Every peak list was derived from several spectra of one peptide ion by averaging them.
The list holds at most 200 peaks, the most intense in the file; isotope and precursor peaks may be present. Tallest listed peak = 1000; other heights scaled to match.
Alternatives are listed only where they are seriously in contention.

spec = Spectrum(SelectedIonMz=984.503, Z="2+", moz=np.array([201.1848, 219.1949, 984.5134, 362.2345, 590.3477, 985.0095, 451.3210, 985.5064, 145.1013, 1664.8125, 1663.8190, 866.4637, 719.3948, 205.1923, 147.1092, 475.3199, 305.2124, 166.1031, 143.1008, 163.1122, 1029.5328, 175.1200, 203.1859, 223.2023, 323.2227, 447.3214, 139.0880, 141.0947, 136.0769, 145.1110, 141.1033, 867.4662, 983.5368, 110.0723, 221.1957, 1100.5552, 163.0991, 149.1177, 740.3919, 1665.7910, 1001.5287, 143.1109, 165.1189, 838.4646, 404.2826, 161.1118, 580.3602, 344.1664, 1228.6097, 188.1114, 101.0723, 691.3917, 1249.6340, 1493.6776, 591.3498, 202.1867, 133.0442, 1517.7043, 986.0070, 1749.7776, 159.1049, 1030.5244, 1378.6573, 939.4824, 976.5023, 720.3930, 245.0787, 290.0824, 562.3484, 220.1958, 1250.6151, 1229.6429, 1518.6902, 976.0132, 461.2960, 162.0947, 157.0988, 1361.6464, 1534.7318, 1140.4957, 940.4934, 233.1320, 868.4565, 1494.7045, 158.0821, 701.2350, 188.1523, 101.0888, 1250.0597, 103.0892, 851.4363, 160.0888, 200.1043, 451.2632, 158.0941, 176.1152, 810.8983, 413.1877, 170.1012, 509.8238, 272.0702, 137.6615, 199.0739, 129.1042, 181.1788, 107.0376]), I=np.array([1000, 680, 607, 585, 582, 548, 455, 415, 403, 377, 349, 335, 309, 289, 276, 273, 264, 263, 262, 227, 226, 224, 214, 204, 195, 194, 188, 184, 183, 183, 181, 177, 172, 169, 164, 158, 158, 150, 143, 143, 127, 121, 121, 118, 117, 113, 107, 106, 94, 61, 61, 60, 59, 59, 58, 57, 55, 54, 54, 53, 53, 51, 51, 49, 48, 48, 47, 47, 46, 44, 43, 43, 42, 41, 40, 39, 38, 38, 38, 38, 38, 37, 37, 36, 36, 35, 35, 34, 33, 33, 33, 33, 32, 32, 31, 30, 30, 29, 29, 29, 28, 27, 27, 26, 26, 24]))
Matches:
1. (+304.21)-GIDEFYAQC(+57.02)EK(+304.21) (0.99)
PTMs: an iTRAQ 8-plex tag on the N-terminus, carbamidomethylation on C9 and an iTRAQ 8-plex tag on K11
Chemical formula: C73[13C]14H134N20[15N]2O27S
Matched intensity: 45%
Cleavages seen: 10 of 10
Protein match: Tryptophan synthase alpha chain (trpA, P0A877)
Taxon: Escherichia coli
Order not fixed by the main ion series: none
Peak assignments: 101.0723: Imm-Q | 133.0442: Imm-C(cam) | 136.0769: Imm-Y | 305.2124: intact tag | 362.2345: b1 | 447.3214: a2 | 451.3210: y1 | 475.3199: b2 | 562.3484: a3 | 580.3602: y2 | 590.3477: b3 | 591.3498: b3+i | 691.3917: a4 | 719.3948: b4 | 720.3930: b4+i | 740.3919: y3 | 838.4646: a5 | 851.4363: y4-NH3 | 866.4637: b5 | 867.4662: b5+i | 868.4565: y4 | 939.4824: y5 | 940.4934: y5+i | 976.0132: parent-NH3^2 | 976.5023: parent-NH3^2+i | 984.5134: parent^2 | 985.0095: parent^2+i | 985.5064: parent^2+2i | 986.0070: parent^2+3i | 1001.5287: a6 | 1029.5328: b6 | 1030.5244: b6+i | 1100.5552: b7 | 1228.6097: b8 | 1249.6340: y7 | 1361.6464: y8-NH3 | 1378.6573: y8 | 1493.6776: y9 | 1494.7045: y9+i | 1517.7043: b10 | 1518.6902: b10+i

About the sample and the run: The sample under study is from Escherichia coli. MS/MS fragmentation: HCD.